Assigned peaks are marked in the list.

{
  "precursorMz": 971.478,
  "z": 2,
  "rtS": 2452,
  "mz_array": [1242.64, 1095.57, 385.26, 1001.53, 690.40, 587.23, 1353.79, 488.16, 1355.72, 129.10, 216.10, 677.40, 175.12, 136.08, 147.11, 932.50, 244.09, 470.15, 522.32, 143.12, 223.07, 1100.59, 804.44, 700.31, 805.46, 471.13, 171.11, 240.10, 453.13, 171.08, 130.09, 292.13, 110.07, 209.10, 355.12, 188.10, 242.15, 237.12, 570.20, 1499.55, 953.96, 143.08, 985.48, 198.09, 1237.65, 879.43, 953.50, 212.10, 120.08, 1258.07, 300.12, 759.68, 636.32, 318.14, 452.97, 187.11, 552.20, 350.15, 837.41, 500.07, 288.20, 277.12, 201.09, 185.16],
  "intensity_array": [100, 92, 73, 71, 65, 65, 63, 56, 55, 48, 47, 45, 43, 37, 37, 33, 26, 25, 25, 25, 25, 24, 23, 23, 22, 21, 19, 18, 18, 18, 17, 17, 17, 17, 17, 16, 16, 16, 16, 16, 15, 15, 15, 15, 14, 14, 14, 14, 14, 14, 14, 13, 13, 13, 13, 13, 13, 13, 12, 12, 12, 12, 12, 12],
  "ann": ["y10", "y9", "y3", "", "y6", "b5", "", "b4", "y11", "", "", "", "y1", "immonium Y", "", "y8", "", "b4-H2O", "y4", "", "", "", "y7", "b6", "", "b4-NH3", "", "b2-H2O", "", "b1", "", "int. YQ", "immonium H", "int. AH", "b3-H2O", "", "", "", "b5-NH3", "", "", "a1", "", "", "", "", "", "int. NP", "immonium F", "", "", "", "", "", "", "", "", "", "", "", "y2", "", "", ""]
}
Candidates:
- (ac)-QSDDVLFYQNPAHPLR | 90%
Elemental formula: C87H128N24O27; Calculated monoisotopic mass: 1940.9381 Da; Share of listed intensity explained: 53%; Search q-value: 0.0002; Measured neutral mass: 1940.941 Da; Residues whose order the peaks leave open: S2-D4, P11-A12

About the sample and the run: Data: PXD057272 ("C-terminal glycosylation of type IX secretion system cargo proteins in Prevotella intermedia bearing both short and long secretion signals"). Sample: Prevotella intermedia ATCC 25611 = DSM 20706. Sample details: strain: ATCC 25611; medium: brain-heart infusion and tryptic soy broth with hemin, vitamin K and cysteine; time: 24 h growth. Peptides were generated by digestion with trypsin. Instrument of acquisition: Orbitrap Fusion Lumos.